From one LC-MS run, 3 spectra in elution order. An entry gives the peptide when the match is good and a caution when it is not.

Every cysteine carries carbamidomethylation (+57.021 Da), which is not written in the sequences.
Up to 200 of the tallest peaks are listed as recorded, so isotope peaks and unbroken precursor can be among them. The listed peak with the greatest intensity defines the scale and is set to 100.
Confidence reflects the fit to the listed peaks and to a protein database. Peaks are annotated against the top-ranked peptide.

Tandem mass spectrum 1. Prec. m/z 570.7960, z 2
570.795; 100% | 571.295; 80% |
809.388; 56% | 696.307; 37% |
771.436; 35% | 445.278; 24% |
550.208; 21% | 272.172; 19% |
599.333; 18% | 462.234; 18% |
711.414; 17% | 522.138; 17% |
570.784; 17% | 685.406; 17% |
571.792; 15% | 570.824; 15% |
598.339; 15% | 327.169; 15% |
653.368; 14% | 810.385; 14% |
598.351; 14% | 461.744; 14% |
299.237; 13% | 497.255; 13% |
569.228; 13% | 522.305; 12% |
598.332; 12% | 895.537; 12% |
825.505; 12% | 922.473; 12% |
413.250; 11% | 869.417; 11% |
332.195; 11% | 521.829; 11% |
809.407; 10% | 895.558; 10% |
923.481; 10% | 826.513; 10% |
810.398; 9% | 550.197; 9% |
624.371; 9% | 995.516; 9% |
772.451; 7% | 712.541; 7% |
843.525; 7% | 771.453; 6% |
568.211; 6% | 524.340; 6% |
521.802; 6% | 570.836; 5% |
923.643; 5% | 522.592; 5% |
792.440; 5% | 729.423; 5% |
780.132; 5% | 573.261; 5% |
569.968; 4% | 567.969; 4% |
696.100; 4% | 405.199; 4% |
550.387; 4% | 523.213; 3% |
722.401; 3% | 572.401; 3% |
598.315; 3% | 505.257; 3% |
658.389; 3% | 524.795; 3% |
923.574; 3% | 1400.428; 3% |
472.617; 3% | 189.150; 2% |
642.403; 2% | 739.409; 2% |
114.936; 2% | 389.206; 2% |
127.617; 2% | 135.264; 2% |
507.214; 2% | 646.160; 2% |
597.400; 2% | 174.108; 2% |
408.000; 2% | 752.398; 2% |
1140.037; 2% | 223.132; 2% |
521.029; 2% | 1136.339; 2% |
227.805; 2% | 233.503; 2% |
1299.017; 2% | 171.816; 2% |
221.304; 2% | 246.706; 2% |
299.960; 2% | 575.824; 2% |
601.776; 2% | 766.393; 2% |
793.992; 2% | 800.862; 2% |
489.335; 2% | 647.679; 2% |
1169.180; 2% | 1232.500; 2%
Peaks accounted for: 570.80 p++; 571.30 p++ isotope; 809.39 y6; 696.31 y5; 771.44 b7-H3PO4; 445.28 b4; 272.17 y2; 711.41 y6-H3PO4; 571.79 p++ 2nd isotope; 810.39 y6 isotope; 461.74 y7++; 497.26 y8++; 598.33 y5-H3PO4; 895.54 y8-H3PO4; 922.47 y7; 869.42 b7; 332.20 b3; 923.48 y7 isotope; 810.40 y6 isotope; 550.20 y4-H2O; 568.21 y4; 521.80 p-H3PO4++; 405.20 y6++
ID: FAILKES[Phospho]PR
Reliability: almost certain
Alternatives: nothing close
Error: +3.0 ppm; Intensity explained: 52%; Protein's organism: Homo sapiens

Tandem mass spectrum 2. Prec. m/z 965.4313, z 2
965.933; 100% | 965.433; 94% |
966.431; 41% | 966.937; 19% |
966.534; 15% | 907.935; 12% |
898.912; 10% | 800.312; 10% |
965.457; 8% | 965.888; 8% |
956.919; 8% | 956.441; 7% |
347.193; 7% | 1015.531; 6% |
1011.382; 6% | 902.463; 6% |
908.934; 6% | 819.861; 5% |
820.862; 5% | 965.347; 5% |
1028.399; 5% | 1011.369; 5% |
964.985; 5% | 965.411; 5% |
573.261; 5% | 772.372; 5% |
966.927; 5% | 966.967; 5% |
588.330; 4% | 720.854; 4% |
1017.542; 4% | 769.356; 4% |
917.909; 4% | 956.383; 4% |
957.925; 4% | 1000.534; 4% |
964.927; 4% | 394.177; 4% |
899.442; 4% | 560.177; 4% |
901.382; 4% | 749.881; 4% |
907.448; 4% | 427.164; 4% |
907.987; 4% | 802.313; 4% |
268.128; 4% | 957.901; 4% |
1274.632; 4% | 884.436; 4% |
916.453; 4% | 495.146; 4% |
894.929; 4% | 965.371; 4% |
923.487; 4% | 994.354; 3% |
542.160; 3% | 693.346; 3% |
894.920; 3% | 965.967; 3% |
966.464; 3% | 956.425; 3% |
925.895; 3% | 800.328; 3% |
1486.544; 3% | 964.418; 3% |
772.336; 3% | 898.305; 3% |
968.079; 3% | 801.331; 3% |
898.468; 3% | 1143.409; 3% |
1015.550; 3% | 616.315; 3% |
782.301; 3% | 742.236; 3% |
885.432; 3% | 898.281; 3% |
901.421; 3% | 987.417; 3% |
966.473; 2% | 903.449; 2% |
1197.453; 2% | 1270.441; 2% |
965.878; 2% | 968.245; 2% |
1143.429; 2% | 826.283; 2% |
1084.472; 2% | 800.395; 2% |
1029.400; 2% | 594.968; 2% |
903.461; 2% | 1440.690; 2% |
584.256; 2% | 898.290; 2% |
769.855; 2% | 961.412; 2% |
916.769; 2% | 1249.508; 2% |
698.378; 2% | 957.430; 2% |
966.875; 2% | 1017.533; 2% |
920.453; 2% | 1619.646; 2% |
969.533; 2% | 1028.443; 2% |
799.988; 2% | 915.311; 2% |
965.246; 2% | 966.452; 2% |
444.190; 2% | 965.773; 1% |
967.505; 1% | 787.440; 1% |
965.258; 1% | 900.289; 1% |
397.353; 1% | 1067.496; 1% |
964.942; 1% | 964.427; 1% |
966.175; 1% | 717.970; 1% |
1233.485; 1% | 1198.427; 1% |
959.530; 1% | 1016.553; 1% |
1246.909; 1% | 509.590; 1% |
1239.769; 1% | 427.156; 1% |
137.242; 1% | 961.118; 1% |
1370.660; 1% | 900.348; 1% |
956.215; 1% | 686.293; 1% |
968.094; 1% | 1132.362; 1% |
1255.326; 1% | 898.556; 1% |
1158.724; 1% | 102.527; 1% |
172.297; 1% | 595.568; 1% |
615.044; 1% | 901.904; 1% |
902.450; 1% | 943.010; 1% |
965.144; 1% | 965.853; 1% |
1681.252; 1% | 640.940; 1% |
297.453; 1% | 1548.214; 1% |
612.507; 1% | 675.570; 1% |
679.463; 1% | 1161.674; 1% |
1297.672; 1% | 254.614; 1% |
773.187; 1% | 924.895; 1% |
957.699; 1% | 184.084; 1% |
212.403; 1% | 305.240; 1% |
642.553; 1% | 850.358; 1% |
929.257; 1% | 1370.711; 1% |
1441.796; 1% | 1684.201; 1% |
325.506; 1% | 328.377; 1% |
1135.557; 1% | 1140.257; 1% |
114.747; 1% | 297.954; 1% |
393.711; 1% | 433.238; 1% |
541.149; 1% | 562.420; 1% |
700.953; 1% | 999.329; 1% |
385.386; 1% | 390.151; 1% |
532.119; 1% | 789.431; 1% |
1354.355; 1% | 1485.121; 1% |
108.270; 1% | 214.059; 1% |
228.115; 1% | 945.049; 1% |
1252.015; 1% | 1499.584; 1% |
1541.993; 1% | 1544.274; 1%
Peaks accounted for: 965.43 p++; 956.92 p-NH3++; 347.19 y3; 902.46 y8; 1028.40 b8; 1011.37 b8-NH3; 588.33 y5; 720.85 y13-NH3++; 560.18 b4; 901.38 y15++; 884.44 y8-H2O; 916.45 p-H3PO4++; 542.16 b4-H2O; 956.43 p-H2O++; 1015.55 y9; 885.43 y8-H2O isotope; 1197.45 b10-NH3; 1143.43 b9; 1029.40 b8 isotope; 903.46 y8 isotope; 1440.69 y13-NH3; 584.26 internal PEEID; 898.29 b7-NH3; 698.38 y6-H2O; 915.31 b7; 787.44 y7; 1016.55 y9 isotope; 1370.66 y12
ID: QY[Phospho]TSPEEIDAQLQAEK
Reliability: highly likely
Alternatives: nothing close
Error: +3.9 ppm; Intensity explained: 25%; Protein's organism: Homo sapiens

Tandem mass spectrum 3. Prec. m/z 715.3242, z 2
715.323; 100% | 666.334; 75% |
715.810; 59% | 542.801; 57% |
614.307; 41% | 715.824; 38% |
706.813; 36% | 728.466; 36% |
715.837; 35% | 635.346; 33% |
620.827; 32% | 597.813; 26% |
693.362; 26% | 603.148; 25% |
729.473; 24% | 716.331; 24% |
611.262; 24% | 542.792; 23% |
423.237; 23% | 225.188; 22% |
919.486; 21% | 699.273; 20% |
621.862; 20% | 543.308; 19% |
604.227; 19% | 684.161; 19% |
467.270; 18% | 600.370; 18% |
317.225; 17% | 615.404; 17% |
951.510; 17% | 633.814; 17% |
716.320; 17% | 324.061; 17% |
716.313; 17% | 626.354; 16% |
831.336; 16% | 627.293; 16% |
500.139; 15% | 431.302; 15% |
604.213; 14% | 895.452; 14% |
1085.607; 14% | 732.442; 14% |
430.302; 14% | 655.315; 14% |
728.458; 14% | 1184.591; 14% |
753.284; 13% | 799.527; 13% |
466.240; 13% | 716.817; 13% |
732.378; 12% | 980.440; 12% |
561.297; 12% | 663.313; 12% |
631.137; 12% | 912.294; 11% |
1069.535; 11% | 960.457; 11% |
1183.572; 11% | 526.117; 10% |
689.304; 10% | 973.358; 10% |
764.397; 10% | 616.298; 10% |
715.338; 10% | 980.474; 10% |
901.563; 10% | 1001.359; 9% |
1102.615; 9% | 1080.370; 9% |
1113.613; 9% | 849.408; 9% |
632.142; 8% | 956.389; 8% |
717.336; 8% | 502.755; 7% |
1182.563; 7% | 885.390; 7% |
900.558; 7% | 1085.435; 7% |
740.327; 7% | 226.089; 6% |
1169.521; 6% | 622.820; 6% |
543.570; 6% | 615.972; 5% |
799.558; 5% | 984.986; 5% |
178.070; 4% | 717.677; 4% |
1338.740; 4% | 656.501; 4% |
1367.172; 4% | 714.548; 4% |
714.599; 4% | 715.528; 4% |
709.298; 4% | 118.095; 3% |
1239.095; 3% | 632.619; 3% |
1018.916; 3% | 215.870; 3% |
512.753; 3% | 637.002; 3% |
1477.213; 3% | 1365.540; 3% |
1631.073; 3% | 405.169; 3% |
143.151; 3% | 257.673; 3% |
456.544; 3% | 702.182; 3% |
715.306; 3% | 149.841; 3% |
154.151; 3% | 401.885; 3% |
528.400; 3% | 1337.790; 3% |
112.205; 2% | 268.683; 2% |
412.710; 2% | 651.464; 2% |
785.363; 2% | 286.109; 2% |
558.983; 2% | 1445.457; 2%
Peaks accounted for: 715.32 p++; 666.33 p-H3PO4++; 542.80 y11-H3PO4++; 706.81 p-NH3++; 728.47 y7; 603.15 a5; 729.47 y7 isotope; 684.16 b6-H2O; 831.34 b8-H3PO4; 604.21 b6-H3PO4; 430.30 y4; 631.14 b5; 912.29 b8-NH3; 632.14 b5 isotope; 1182.56 y11; 900.56 y9; 622.82 y12-H3PO4++; 702.18 b6
ID: SCS[Phospho]DTALNAIVAK
Reliability: about even
Alternatives: S[Phospho]CSDTALNAIVAK (about even)
Positional isomers that this scan does not fully resolve.
Protein's organism: Homo sapiens

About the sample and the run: Source species: Homo sapiens. Sample details: strain: HEK293T; material: cell lysate; extract: TiO2 phosphopeptide enrichment; genotype: GFP only (control). Proteolysis was carried out with trypsin.